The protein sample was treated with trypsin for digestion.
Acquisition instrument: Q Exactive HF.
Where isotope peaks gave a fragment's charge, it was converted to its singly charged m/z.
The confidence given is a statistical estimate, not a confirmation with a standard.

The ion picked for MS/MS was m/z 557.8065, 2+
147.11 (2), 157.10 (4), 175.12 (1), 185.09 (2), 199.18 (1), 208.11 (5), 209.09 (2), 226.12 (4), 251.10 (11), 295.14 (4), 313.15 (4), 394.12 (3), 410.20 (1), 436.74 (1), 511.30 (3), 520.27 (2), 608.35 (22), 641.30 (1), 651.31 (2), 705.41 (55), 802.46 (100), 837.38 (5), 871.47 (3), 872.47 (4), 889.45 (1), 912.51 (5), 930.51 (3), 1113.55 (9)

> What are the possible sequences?
SPQPPPPAPAR
Match confidence: 99%

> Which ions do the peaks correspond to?
175.12: y1
511.30: y5
608.35: y6
705.41: y7
802.46: y8
930.51: y9
185.09: b2
313.15: b3
410.20: b4
295.14: b3-H2O
157.10: a2
226.12: int(PQ)